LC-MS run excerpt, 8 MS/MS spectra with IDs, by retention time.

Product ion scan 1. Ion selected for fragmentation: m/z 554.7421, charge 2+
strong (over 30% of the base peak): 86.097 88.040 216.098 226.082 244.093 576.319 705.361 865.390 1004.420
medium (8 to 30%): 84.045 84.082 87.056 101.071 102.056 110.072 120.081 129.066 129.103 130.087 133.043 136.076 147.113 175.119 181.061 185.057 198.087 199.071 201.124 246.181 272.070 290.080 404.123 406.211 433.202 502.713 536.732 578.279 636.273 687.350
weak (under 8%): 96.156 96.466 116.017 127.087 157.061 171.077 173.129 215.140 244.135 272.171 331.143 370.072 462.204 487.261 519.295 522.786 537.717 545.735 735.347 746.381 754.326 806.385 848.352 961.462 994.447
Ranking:
1) NEC[Carbamidomethyl]EGLC[Carbamidomethyl]VK (confident)
Molecular formula: C43H73N13O17S2 | Calculated mass: 1107.4689 Da | Intensity explained: 59% | Bonds covered: 7 of 8 | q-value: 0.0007 | Order not fixed by the main ion series: N1-E2
Fragment annotation: {"147.11": "y1 +K", "246.18": "y2 +V", "406.21": "y3 +C[Carbamidomethyl]", "519.30": "y4 +L", "576.32": "y5 +G", "705.36": "y6 +E", "865.39": "y7 +C[Carbamidomethyl]", "433.20": "y7^2", "244.09": "b2 +NE", "404.12": "b3 +C[Carbamidomethyl]", "129.10": "y1-H2O", "130.09": "y1-NH3", "687.35": "y6-H2O", "226.08": "b2-H2O", "87.06": "a1", "216.10": "a2", "545.74": "parent-H2O^2", "272.07": "EC[Carbamidomethyl]-H2O internal", "290.08": "EC[Carbamidomethyl] internal", "331.14": "GLC[Carbamidomethyl] internal", "84.05": "E-H2O immonium", "84.08": "K-NH3 immonium", "86.10": "L/I immonium", "102.06": "E immonium", "133.04": "C(cam) immonium"}

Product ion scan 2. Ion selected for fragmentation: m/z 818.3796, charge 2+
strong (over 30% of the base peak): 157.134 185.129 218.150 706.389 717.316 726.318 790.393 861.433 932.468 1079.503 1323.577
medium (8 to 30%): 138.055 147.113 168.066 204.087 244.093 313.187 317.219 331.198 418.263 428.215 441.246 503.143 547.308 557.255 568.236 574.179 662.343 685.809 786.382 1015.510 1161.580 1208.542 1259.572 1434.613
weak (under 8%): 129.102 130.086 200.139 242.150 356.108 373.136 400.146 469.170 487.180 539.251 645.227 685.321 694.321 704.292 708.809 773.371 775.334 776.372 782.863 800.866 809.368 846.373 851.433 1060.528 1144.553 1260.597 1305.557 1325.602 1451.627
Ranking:
1) ALQDEM[Oxidation]AAQDETVAK (confident)
Molecular formula: C66H110N18O28S | Calculated mass: 1634.7458 Da | Intensity explained: 70% | Bonds covered: 14 of 14 | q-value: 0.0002 | Order not fixed by the main ion series: none
Fragment annotation: {"147.11": "y1 +K", "218.15": "y2 +A", "317.22": "y3 +V", "418.26": "y4 +T", "547.31": "y5 +E", "662.34": "y6 +D", "790.39": "y7 +Q", "861.43": "y8 +A", "932.47": "y9 +A", "1079.50": "y10 +M[Oxidation]", "1208.54": "y11 +E", "1323.58": "y12 +D", "1451.63": "y13 +Q", "726.32": "y13^2", "782.86": "y14^2 +L", "185.13": "b2 +AL", "313.19": "b3 +Q", "428.22": "b4 +D", "557.26": "b5 +E", "704.29": "b6 +M[Oxidation]", "775.33": "b7 +A", "846.37": "b8 +A", "129.10": "y1-H2O", "130.09": "y1-NH3", "200.14": "y2-H2O", "773.37": "y7-NH3", "1015.51": "y10-CH4SO", "1144.55": "y11-CH4SO", "1259.57": "y12-CH4SO", "1305.56": "y12-H2O", "1434.61": "y13-NH3", "694.32": "y13-CH4SO^2", "717.32": "y13-H2O^2", "539.25": "b5-H2O", "157.13": "a2", "786.38": "parent-CH4SO^2", "809.37": "parent-H2O^2", "242.15": "LQ internal", "244.09": "QD internal", "373.14": "QDE internal"}

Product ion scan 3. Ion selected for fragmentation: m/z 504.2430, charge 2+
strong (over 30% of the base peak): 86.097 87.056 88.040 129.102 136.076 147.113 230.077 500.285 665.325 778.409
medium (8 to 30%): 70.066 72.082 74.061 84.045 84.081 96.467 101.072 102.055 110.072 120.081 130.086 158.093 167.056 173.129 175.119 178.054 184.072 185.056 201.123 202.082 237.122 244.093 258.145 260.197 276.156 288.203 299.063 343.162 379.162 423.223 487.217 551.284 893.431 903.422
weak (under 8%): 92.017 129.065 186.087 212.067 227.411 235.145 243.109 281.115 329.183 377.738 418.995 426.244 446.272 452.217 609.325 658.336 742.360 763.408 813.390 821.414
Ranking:
1) NDLNQFEK (confident)
Molecular formula: C43H66N12O16 | Calculated mass: 1006.4720 Da | Intensity explained: 57% | Bonds covered: 7 of 7 | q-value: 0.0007 | Order not fixed by the main ion series: none
Fragment annotation: {"147.11": "y1 +K", "276.16": "y2 +E", "423.22": "y3 +F", "551.28": "y4 +Q", "665.33": "y5 +N", "778.41": "y6 +L", "893.43": "y7 +D", "230.08": "b2 +ND", "343.16": "b3 +L", "129.10": "y1-H2O", "130.09": "y1-NH3", "258.15": "y2-H2O", "212.07": "b2-H2O", "87.06": "a1", "202.08": "a2", "243.11": "NQ internal", "84.05": "E-H2O immonium", "84.08": "K-NH3 immonium", "86.10": "L/I immonium", "88.04": "D immonium", "101.07": "Q immonium", "102.06": "E immonium", "120.08": "F immonium"}

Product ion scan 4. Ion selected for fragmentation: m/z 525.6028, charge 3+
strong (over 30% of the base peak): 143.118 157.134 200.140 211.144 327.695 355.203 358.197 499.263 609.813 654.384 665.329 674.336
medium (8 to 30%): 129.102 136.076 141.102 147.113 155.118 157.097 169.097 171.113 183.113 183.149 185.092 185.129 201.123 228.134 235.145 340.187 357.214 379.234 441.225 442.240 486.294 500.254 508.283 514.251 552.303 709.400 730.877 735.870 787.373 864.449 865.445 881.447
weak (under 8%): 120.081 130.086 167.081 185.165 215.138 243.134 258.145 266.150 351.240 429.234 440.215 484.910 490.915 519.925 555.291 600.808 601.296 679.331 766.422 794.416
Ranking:
1) NLEDDVDKEKLEK (probable)
Molecular formula: C66H111N17O27 | Calculated mass: 1573.7835 Da | Intensity explained: 28% | Bonds covered: 5 of 12 | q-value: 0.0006 | Order not fixed by the main ion series: D5-E12
Fragment annotation: {"147.11": "y1 +K", "552.30": "y9^2", "609.81": "y10^2 +D", "674.34": "y11^2 +E", "730.88": "y12^2 +L", "228.13": "b2 +NL", "129.10": "y1-H2O", "130.09": "y1-NH3", "258.15": "y2-H2O", "600.81": "y10-H2O^2", "601.30": "y10-NH3^2", "665.33": "y11-H2O^2", "200.14": "a2", "519.93": "parent-NH3^3"}

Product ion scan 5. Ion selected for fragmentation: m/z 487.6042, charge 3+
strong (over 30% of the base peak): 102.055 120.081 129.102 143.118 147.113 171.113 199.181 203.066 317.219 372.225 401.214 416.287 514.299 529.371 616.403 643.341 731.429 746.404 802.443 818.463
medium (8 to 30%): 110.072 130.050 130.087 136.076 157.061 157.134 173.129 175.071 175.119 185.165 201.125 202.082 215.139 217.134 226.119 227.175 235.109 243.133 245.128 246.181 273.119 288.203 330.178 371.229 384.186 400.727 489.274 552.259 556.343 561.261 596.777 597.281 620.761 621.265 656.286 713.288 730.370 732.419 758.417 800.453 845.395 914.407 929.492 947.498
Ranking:
1) KNSALESDSLVAVK (confident)
Molecular formula: C62H109N17O23 | Calculated mass: 1459.7882 Da | Intensity explained: 66% | Bonds covered: 11 of 13 | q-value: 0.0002 | Order not fixed by the main ion series: K1-S3
Fragment annotation: {"147.11": "y1 +K", "246.18": "y2 +V", "317.22": "y3 +A", "416.29": "y4 +V", "529.37": "y5 +L", "616.40": "y6 +S", "731.43": "y7 +D", "818.46": "y8 +S", "947.50": "y9 +E", "330.18": "b3 +KNS", "401.21": "b4 +A", "514.30": "b5 +L", "643.34": "b6 +E", "730.37": "b7 +S", "845.40": "b8 +D", "129.10": "y1-H2O", "130.09": "y1-NH3", "800.45": "y8-H2O", "400.73": "y8-H2O^2", "929.49": "y9-H2O", "226.12": "b2-NH3", "384.19": "b4-NH3", "143.12": "VA-CO internal", "171.11": "VA internal", "173.13": "SL-CO internal", "175.07": "SD-CO internal", "201.13": "SL internal", "202.08": "NS internal", "203.07": "SD internal", "215.14": "LE-CO internal", "243.13": "LE internal", "273.12": "NSA internal", "371.23": "SLVA internal", "102.06": "E immonium"}

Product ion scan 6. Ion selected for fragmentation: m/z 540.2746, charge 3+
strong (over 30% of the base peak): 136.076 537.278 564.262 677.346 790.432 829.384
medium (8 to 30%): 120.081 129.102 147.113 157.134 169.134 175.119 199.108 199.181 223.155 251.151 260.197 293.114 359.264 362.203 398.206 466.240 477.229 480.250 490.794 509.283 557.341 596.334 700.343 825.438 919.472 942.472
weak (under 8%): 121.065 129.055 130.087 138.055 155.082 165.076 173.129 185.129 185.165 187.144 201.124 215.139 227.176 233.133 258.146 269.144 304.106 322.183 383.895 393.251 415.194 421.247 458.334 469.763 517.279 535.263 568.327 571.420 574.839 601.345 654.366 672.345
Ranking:
1) HISQAYEILSDSQK (confident)
Molecular formula: C70H111N19O25 | Calculated mass: 1617.7999 Da | Intensity explained: 67% | Bonds covered: 10 of 13 | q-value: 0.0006 | Order not fixed by the main ion series: H1-I2, S3-Q4, S12-Q13
Fragment annotation: {"147.11": "y1 +K", "362.20": "y3 +SQ", "477.23": "y4 +D", "564.26": "y5 +S", "677.35": "y6 +L", "790.43": "y7 +I", "919.47": "y8 +E", "251.15": "b2 +HI", "466.24": "b4 +SQ", "537.28": "b5 +A", "269.14": "b5^2", "700.34": "b6 +Y", "829.38": "b7 +E", "415.19": "b7^2", "942.47": "b8 +I", "129.10": "y1-H2O", "130.09": "y1-NH3", "258.15": "y2-NH3", "223.16": "a2", "509.28": "a5", "672.35": "a6", "173.13": "IS-CO internal", "199.18": "IL-CO internal", "201.12": "IS internal", "227.18": "IL internal", "293.11": "YE internal", "136.08": "Y immonium"}

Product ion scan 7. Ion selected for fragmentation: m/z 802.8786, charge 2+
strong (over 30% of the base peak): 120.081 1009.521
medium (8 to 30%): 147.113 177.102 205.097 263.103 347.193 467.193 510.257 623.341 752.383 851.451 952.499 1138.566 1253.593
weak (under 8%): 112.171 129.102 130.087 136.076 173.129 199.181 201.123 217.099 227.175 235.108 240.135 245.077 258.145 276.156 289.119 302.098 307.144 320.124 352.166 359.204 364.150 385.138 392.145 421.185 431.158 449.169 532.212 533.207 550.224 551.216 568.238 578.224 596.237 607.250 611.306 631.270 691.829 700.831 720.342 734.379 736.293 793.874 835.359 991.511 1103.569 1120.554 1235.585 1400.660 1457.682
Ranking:
1) FGFDEGTVELYAEK (confident)
Molecular formula: C74H105N15O25 | Calculated mass: 1603.7406 Da | Intensity explained: 92% | Bonds covered: 13 of 13 | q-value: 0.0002 | Order not fixed by the main ion series: none
Fragment annotation: {"147.11": "y1 +K", "276.16": "y2 +E", "347.19": "y3 +A", "510.26": "y4 +Y", "623.34": "y5 +L", "752.38": "y6 +E", "851.45": "y7 +V", "952.50": "y8 +T", "1009.52": "y9 +G", "1138.57": "y10 +E", "1253.59": "y11 +D", "1400.66": "y12 +F", "700.83": "y12^2", "1457.68": "y13 +G", "205.10": "b2 +FG", "352.17": "b3 +F", "467.19": "b4 +D", "596.24": "b5 +E", "129.10": "y1-H2O", "130.09": "y1-NH3", "258.15": "y2-H2O", "734.38": "y6-H2O", "991.51": "y9-H2O", "1120.55": "y10-H2O", "1235.59": "y11-H2O", "691.83": "y12-H2O^2", "720.34": "y13-H2O^2", "578.22": "b5-H2O", "736.29": "b7-H2O", "835.36": "b8-H2O", "177.10": "a2", "568.24": "a5", "793.87": "parent-H2O^2", "173.13": "TV-CO internal", "201.12": "TV internal", "235.11": "YA internal", "245.08": "DE internal", "263.10": "FD internal", "302.10": "DEG internal", "320.12": "GFD internal", "364.15": "YAE internal", "392.15": "FDE internal", "449.17": "GFDE internal", "120.08": "F immonium", "136.08": "Y immonium"}

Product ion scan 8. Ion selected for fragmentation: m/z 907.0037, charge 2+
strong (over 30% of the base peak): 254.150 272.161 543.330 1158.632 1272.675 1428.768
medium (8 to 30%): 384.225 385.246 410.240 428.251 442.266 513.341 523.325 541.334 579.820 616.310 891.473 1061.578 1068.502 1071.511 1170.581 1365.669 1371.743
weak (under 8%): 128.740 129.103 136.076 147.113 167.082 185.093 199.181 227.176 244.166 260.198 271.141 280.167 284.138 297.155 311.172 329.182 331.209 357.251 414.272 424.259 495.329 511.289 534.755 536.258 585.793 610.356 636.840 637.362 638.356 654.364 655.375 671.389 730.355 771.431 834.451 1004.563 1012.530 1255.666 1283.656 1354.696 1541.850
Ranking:
1) GTIIGVNPGLGYQPWIK (confident)
Molecular formula: C86H133N21O22 | Calculated mass: 1811.9934 Da | Intensity explained: 78% | Bonds covered: 13 of 16 | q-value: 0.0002 | Order not fixed by the main ion series: G1-I3, P14-W15
Fragment annotation: {"147.11": "y1 +K", "260.20": "y2 +I", "543.33": "y4 +PW", "671.39": "y5 +Q", "834.45": "y6 +Y", "891.47": "y7 +G", "1004.56": "y8 +L", "1061.58": "y9 +G", "1158.63": "y10 +P", "579.82": "y10^2", "1272.68": "y11 +N", "636.84": "y11^2", "1371.74": "y12 +V", "1428.77": "y13 +G", "1541.85": "y14 +I", "771.43": "y14^2", "272.16": "b3 +GTI", "385.25": "b4 +I", "442.27": "b5 +G", "541.33": "b6 +V", "655.38": "b7 +N", "129.10": "y1-H2O", "654.36": "y5-NH3", "254.15": "b3-H2O", "424.26": "b5-H2O", "523.33": "b6-H2O", "637.36": "b7-H2O", "638.36": "b7-NH3", "244.17": "a3", "357.25": "a4", "414.27": "a5", "513.34": "a6", "199.18": "II-CO internal", "227.18": "II internal", "271.14": "GVN internal", "284.14": "PW internal", "311.17": "VNP internal", "384.23": "IGVN internal", "616.31": "PGLGYQ internal", "136.08": "Y immonium"}

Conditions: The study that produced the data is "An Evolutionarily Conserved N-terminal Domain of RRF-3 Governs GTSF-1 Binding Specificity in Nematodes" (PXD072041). Species in the dataset: Caenorhabditis briggsae and Pristionchus pacificus. Gravid adult lysate immunoprecipitation; short SDS-PAGE run, in-gel trypsin digestion, StageTip desalting; nano-LC C18 94 min gradient on Q Exactive Plus, top 10 data-dependent acquisition, label-free quantification with MaxQuant. Sample conditions: material: whole animals (gravid adults); genotype: wild type; treatment: IgG control (rabbit IgG); time: adult; extract: immunoprecipitation. The proteins had been digested by trypsin. Spectra were acquired by HCD fragmentation; the instrument was Q Exactive Plus.